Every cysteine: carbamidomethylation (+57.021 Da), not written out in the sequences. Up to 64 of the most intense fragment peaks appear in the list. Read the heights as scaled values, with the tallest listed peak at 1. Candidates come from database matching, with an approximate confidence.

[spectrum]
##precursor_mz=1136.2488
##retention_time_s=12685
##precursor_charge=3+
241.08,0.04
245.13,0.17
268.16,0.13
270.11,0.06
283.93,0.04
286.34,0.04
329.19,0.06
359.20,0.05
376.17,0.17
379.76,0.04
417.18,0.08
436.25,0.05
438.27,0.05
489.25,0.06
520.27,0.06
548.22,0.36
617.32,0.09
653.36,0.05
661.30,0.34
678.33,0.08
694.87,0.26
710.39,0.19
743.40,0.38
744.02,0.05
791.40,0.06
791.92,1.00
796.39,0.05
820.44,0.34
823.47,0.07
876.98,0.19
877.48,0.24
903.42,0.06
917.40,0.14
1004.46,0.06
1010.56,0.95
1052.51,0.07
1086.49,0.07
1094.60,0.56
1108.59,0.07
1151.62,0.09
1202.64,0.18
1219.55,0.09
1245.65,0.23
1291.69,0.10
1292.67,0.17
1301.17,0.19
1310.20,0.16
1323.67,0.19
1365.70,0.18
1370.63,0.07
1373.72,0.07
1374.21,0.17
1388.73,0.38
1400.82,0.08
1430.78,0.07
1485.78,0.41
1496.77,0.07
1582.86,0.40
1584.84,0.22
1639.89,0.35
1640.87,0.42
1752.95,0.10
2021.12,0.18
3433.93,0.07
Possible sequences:
1. GDPFMLQQSTNPAPGILGPPPPSFHLGGPAVGPR - high, 99%
PTMs: none | Chemical formula: C155H236N42O43S | Monoisotopic mass: 3405.7292 Da | Precursor error: -1.4 ppm | Matched intensity: 73% | Source protein: Matrin-3 (MATR3, P43243) | Residues: 340-373 | Species: Homo sapiens | Precursor neutral mass: 3405.725 Da
Annotated peaks: 245.13 is int PF; 268.16 is int PGI; 270.11 is b3; 329.19 is y3; 376.17 is int PFM; 417.18 is b4; 436.25 is int PAPGI; 438.27 is int PGILG; 489.25 is int PFML; 548.22 is b5; 653.36 is y7; 661.30 is b6; 694.87 is y14++; 710.39 is y8; 743.40 is y15++; 791.92 is y16++; 820.44 is y17++; 823.47 is y9; 876.98 is y18++; 877.48 is y18++ isotope; 917.40 is b8; 1004.46 is b9; 1010.56 is y21++; 1094.60 is y23++; 1151.62 is y24++; 1219.55 is b11; 1245.65 is y26++; 1291.69 is y13; 1301.17 is y27-NH3++; 1370.63 is b13-NH3; 1373.72 is y28++; 1388.73 is y14; 1485.78 is y15; 1582.86 is y16; 1639.89 is y17; 1752.95 is y18

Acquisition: Organism(s): Homo sapiens. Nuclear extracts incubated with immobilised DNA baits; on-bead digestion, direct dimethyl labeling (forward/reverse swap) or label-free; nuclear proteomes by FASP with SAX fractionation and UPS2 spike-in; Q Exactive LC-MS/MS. Sample conditions: strain: K562; treatment: none (nuclear proteome); extract: nuclear extract, FASP digest; method: label-free, UPS2 spike-in. For these spectra the fragmentation method was HCD.